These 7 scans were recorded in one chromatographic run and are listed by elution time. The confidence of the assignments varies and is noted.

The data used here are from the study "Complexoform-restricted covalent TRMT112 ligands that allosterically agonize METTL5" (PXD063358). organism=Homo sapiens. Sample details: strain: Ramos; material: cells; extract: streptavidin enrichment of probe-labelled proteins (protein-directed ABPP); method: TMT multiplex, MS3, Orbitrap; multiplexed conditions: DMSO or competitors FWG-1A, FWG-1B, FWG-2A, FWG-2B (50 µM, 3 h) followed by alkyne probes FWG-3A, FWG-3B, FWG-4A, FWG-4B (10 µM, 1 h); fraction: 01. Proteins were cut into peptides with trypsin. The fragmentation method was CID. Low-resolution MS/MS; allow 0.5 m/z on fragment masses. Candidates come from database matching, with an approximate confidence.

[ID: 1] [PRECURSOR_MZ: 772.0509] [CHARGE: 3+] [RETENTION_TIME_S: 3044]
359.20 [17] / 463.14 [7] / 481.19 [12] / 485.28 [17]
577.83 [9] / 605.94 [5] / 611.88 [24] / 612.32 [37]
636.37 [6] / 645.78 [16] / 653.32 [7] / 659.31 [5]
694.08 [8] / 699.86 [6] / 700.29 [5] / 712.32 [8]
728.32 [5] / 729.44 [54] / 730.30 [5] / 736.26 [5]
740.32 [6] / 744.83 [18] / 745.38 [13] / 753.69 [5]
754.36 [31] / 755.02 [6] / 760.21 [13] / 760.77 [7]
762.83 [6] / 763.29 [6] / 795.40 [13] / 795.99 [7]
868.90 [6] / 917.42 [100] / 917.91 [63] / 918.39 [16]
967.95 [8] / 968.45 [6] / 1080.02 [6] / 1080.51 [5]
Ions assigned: 636.37 [y3], 485.28 [y6²⁺], 577.83 [y8²⁺], 659.31 [y9²⁺], 744.83 [y11²⁺], 795.40 [y12²⁺], 917.42 [y14²⁺], 612.32 [y14³⁺], 967.95 [y15²⁺], 645.78 [y15³⁺], 481.19 [b4], 1080.51 [y7-NH3], 463.14 [b4-H2O]
Best hit: TDYTPFTGNYGQPHVGQK[TMTpro] (90%)

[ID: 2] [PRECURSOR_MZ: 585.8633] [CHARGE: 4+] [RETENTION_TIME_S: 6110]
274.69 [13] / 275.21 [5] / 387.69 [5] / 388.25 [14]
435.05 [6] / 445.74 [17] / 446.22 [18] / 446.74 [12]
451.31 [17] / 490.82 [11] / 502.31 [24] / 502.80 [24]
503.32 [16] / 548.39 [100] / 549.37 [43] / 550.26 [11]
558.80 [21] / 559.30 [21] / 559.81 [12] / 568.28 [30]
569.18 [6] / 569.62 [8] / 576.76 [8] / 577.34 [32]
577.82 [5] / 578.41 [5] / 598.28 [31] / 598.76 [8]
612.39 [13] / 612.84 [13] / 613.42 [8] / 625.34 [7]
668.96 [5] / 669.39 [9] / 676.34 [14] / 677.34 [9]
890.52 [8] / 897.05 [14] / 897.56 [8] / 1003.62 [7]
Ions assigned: 451.31 [y1], 548.39 [y2], 274.69 [y2²⁺], 490.82 [y3²⁺], 612.39 [y5²⁺], 669.39 [y6²⁺], 890.52 [b5], 1003.62 [b6], 502.31 [b6²⁺], 558.80 [b7²⁺], 549.37 [y2 13C]
Best hit: [TMTpro]-IC[Carbamidomethyl]IQAILQDK[TMTpro]PK[TMTpro] as its M+1 isotope (99%)

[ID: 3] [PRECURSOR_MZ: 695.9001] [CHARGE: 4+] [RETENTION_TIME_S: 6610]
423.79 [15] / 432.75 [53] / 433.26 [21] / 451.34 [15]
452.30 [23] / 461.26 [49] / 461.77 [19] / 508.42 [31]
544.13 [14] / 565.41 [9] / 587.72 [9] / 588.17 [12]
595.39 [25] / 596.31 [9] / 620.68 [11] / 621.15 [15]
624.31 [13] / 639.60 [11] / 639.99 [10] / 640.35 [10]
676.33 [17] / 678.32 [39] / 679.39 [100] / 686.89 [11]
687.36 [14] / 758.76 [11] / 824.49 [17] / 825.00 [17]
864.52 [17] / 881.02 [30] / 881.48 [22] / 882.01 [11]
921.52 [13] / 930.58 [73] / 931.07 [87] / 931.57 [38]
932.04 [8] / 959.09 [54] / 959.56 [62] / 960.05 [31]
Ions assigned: 451.34 [y1], 508.42 [y2], 595.39 [y3], 864.52 [y6], 432.75 [y6²⁺], 921.52 [y7], 461.26 [y7²⁺], 624.31 [b9²⁺], 881.02 [b14²⁺], 930.58 [b15²⁺], 959.09 [b16²⁺], 824.49 [b5 or b13²⁺], 596.31 [y3 13C]
Best hit: [TMTpro]-GLTFTLRPGEVTALVGPN[Deamidated]GSGK[TMTpro] (80%)

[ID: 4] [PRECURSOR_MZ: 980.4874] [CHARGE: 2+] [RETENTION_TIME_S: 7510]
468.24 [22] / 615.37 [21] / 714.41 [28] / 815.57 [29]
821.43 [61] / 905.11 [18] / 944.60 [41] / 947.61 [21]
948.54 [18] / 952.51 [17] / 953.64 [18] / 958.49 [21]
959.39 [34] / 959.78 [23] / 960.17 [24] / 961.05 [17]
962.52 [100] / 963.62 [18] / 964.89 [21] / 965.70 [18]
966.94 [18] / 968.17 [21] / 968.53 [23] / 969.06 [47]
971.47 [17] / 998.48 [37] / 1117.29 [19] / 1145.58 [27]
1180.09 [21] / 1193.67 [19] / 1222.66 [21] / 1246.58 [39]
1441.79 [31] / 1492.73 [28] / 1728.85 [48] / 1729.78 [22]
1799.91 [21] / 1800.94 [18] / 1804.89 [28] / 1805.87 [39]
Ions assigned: 998.48 [y8], 1145.58 [y9], 1246.58 [y10], 1492.73 [y12], 468.24 [b1], 615.37 [b2], 714.41 [b3], 815.57 [b4], 962.52 [b5], 1222.66 [b7], 1728.85 [b11], 944.60 [b5-H2O], 971.47 [p-H2O²⁺], 963.62 [b5 13C], 1729.78 [b11 13C]
Best hit: [TMTpro]-YFVTFPYPYMN[Deamidated]GR (95%)

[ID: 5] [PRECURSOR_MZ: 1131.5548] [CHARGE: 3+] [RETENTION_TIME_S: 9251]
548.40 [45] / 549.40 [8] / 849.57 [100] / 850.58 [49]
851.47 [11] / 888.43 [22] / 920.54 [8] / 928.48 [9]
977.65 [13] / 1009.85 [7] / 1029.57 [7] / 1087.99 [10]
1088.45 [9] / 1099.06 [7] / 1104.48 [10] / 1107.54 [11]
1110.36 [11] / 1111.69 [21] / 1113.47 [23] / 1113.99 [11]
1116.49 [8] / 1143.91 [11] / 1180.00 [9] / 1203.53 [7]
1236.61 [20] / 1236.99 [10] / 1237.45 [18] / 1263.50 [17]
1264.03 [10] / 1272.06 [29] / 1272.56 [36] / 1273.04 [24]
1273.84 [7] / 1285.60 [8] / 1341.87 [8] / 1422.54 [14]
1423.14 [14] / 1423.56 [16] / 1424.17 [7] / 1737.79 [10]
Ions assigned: 548.40 [y2], 849.57 [y5], 920.54 [y6], 977.65 [y7], 928.48 [b6], 1029.57 [b7], 1116.49 [b8], 1203.53 [b9], 1737.79 [b13], 1143.91 [b18²⁺], 1236.61 [b20²⁺], 1272.56 [b21²⁺], 1423.14 [b24²⁺], 1088.45 [a8 or y8-NH3], 549.40 [y2 13C], 850.58 [y5 13C]
Best hit: [TMTpro]-AC[Carbamidomethyl]DGGYTSSC[Carbamidomethyl]FNLSAMFLQGAPGFPK[TMTpro] as its M+1 isotope (90%)

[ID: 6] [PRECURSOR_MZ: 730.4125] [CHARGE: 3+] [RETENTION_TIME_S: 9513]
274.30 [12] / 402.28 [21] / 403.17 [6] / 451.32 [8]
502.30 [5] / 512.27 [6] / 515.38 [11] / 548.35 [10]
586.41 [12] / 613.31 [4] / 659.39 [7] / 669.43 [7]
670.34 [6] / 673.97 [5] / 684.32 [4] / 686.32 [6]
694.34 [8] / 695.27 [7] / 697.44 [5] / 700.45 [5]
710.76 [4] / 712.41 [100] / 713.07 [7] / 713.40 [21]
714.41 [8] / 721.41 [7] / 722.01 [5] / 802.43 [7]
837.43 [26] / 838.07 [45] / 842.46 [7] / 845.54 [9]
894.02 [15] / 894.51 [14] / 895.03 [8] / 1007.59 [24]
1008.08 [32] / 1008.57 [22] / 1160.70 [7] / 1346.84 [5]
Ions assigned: 274.30 [y2], 402.28 [y3], 515.38 [y4], 586.41 [y5], 714.41 [y6], 842.46 [y7], 659.39 [b4], 845.54 [b5], 1160.70 [b8], 1346.84 [b9], 673.97 [b9²⁺], 802.43 [b11²⁺], 837.43 [b12²⁺], 894.02 [b13²⁺], 1007.59 [b15²⁺], 697.44 [y6-NH3], 403.17 [y3 13C]
Best hit: [TMTpro]-ALAVWSLDWQQALQVR as its M+1 isotope (90%)

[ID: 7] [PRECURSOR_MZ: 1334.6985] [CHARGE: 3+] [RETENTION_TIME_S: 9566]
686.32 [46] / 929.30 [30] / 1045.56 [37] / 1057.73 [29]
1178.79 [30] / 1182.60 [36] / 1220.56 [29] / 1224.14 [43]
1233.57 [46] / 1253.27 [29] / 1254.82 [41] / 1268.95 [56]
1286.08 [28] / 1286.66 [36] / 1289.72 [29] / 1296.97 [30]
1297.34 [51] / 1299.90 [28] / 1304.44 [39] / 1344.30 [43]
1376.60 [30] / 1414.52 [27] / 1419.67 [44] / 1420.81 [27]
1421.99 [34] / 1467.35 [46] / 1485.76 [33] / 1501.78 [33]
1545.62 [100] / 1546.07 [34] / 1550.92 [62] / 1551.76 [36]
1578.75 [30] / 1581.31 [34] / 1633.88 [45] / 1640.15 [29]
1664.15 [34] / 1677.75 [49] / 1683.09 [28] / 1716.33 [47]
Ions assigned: 1045.56 [y10], 1233.57 [y12], 1419.67 [y14], 1057.73 [b8], 1485.76 [b12], 1716.33 [b34²⁺], 1578.75 [b31-H2O²⁺], 1420.81 [y14 13C]
Best hit: [TMTpro]-AQAALQAVNSVQSGNLALAASAAAVDAGMAM[Oxidation]AGQSPVLR as its M+1 isotope (45%); [TMTpro]-AQAALQAVNSVQSGN[Deamidated]LALAASAAAVDAGMAM[Oxidation]AGQSPVLR (5%)
A deamidated peptide is hard to tell from a heavier isotope of the unmodified one.